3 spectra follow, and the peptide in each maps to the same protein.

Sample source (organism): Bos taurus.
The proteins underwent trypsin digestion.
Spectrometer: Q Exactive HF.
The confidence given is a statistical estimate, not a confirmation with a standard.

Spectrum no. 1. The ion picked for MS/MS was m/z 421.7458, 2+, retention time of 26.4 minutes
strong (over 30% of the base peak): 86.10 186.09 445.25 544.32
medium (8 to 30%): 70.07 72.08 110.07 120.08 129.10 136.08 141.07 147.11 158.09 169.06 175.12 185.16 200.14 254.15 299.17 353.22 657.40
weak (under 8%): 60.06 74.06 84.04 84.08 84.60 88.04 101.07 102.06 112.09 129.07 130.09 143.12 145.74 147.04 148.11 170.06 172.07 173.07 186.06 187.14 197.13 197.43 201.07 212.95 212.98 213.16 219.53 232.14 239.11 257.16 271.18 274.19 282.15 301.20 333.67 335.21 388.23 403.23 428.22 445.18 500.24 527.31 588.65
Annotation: y1 175.12, y2 274.19, y3 388.23, y4 445.25, y5 544.32, y6 657.40, b2 186.09, b3 299.17, y2-NH3 257.16, y4-NH3 428.22, b2-NH3 169.06, b3-NH3 282.15, a2 158.09, a3 271.18, internal-GN 172.07, internal-LV-CO 185.16, internal-LV 213.16, imm(V) 72.08, imm(L/I) 86.10, imm(R-NH3) 112.09
Suggested sequence: ANLVGNVR - 99%

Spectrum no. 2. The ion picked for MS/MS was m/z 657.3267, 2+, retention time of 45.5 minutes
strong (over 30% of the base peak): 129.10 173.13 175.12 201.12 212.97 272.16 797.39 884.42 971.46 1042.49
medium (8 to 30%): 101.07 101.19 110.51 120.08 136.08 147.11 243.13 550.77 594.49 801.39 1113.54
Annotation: y1 175.12, y6 797.39, y7 884.42, y8 971.46, y9 1042.49, b2 201.12, b3 272.16, a2 173.13, imm(Q) 101.07, imm(F) 120.08, imm(Y) 136.08
Suggested sequence: SLAASSPFYSQR - 99%

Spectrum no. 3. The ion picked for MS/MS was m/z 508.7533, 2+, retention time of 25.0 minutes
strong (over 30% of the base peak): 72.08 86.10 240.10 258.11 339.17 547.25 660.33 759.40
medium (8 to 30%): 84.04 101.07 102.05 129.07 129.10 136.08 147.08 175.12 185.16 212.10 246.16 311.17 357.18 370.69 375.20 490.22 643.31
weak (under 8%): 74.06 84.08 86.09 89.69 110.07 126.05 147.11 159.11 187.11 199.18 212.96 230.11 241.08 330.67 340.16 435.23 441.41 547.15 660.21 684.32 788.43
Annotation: y1 175.12, y2 246.16, y3 375.20, y4 490.22, y5 547.25, y6 660.33, y6++ 330.67, y7 759.40, b2 258.11, b3 357.18, y6-NH3 643.31, y8-H2O++ 435.23, b2-H2O 240.10, b2-NH3 241.08, b3-H2O 339.17, a1 102.05, a2 230.11, imm(V) 72.08, imm(E-H2O) 84.04, imm(L/I) 86.10, imm(Q) 101.07
Suggested sequence: EQVLGDEAR - 99%

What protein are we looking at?
Mannosyl-oligosaccharide glucosidase (MOGS, A0A3Q1M9D9).

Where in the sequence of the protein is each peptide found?
EQVLGDEAR (489-497), SLAASSPFYSQR (732-743), ANLVGNVR (791-798).

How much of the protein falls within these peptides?
A total of 29 of 839 residues (3%).